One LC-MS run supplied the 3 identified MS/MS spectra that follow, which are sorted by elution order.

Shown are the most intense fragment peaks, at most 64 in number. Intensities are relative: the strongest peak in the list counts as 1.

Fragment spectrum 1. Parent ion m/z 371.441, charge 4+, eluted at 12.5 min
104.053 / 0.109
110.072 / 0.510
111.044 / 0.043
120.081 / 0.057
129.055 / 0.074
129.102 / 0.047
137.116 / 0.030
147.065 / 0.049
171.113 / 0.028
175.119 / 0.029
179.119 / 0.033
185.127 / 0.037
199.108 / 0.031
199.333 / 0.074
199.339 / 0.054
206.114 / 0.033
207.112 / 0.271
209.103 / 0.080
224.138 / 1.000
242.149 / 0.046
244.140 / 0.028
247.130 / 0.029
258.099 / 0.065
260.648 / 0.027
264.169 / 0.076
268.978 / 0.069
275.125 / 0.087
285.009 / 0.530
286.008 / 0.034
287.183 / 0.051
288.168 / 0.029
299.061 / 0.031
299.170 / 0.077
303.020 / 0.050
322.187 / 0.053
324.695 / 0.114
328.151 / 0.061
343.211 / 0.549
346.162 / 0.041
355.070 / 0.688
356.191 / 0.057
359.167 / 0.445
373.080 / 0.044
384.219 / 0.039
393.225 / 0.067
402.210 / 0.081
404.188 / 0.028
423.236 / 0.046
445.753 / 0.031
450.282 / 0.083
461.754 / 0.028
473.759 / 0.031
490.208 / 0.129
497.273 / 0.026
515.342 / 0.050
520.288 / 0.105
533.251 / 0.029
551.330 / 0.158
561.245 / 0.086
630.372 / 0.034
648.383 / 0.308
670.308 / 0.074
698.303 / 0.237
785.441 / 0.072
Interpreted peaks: 450.282 = y3, 551.330 = y4, 648.383 = y5, 324.695 = y5^2, 785.441 = y6, 393.225 = y6^2, 461.754 = y7^2, 497.273 = y8^2, 244.140 = b2, 359.167 = b3, 490.208 = b4, 561.245 = b5, 698.303 = b6, 129.102 = y1-18, 630.372 = y5-18, 384.219 = y6-18^2, 533.251 = a5, 670.308 = a6, 346.162 = internal-AHH, 104.053 = Imm-M, 110.072 = Imm-H, 120.081 = Imm-F
Proposed sequence: RSDMAHHPTFRK, probability 99%
Source protein: Lethal(3)malignant brain tumor-like protein 2 (L3MBTL2, Q969R5)

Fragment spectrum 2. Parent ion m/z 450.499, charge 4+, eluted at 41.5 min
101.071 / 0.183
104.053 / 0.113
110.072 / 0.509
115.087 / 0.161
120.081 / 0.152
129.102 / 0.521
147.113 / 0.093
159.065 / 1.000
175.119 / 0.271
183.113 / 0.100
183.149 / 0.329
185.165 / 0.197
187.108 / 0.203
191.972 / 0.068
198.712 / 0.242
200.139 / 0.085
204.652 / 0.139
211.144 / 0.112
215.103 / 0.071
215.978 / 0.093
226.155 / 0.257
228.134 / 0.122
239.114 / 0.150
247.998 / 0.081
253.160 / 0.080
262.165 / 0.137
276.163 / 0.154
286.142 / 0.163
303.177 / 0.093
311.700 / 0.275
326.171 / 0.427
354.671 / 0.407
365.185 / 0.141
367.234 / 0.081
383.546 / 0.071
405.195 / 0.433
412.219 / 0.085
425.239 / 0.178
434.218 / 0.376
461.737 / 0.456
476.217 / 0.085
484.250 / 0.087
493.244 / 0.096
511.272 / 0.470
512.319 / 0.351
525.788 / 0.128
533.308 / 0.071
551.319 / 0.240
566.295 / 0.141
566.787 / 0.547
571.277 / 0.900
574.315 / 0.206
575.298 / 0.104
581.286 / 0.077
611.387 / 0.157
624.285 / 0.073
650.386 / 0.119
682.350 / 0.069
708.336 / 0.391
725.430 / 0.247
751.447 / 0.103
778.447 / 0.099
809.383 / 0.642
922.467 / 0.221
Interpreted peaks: 175.119 = y1, 303.177 = y2, 434.218 = y3, 571.277 = y4, 286.142 = y4^2, 708.336 = y5, 354.671 = y5^2, 809.383 = y6, 405.195 = y6^2, 922.467 = y7, 461.737 = y7^2, 511.272 = y8^2, 575.298 = y9^2, 682.350 = y11^2, 226.155 = b2, 551.319 = b5, 276.163 = b5^2, 650.386 = b6, 778.447 = b7, 566.295 = y9-18^2, 566.787 = y9-17^2, 533.308 = b5-18, 183.149 = internal-PI-28, 187.108 = internal-DV-28, 200.139 = internal-VQ-28, 211.144 = internal-PI, 215.103 = internal-DV, 228.134 = internal-VQ, 239.114 = internal-TH, 326.171 = internal-PID, 425.239 = internal-PIDV, 101.071 = Imm-Q, 104.053 = Imm-M, 110.072 = Imm-H
Proposed sequence: PKPIDVQVITHHMQR, probability 99%
Source protein: Actin-related protein 3 (ACTR3, P61158)

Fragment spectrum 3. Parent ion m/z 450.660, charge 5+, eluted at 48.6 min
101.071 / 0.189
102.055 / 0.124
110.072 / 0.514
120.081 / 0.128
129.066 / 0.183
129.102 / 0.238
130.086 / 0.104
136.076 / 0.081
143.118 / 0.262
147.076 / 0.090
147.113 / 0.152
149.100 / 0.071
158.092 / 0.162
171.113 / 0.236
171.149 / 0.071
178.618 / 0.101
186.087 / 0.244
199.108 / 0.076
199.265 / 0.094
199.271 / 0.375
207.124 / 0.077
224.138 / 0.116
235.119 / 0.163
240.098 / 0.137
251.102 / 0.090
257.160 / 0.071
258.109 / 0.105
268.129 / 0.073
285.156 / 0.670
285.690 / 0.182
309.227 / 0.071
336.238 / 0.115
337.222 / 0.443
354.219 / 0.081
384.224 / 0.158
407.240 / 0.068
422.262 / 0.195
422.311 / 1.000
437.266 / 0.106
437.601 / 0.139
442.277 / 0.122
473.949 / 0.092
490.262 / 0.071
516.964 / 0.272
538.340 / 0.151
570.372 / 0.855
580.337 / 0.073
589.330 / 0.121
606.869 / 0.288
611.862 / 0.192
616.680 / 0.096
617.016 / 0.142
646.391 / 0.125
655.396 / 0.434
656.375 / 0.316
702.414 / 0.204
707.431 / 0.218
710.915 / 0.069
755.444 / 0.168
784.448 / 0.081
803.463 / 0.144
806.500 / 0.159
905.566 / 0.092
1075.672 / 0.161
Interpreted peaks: 147.113 = y1, 570.372 = y5, 285.690 = y5^2, 707.431 = y6, 354.219 = y6^2, 806.500 = y7, 905.566 = y8, 1075.672 = y10, 538.340 = y10^2, 606.869 = y11^2, 655.396 = y12^2, 437.266 = y12^3, 186.087 = b2, 285.156 = b3, 384.224 = b4, 129.102 = y1-18, 130.086 = y1-17, 710.915 = y13-17^2, 268.129 = b3-17, 158.092 = a2, 257.160 = a3, 143.118 = internal-AV-28, 171.113 = internal-AV, 207.124 = internal-PH-28, 235.119 = internal-PH, 240.098 = internal-EQ-18, 258.109 = internal-EQ, 407.240 = internal-HGLV, 101.071 = Imm-Q, 102.055 = Imm-E, 110.072 = Imm-H, 437.601 = y12^3 iso1
Proposed sequence: NAVVQGLEQPHGLVVHPLRGK via the M+1 peak, probability 85%
Source protein: Prolow-density lipoprotein receptor-related protein 1 (LRP1, Q07954)

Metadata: Sample origin: Homo sapiens. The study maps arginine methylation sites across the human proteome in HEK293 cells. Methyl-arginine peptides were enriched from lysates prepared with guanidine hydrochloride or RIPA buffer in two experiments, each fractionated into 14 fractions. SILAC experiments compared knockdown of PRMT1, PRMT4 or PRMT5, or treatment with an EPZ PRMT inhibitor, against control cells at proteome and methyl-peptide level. Recorded for this sample: strain: HEK293; material: cells; method: SILAC labelling; fraction: 02. Cleavage enzyme: trypsin. Fragmentation by HCD.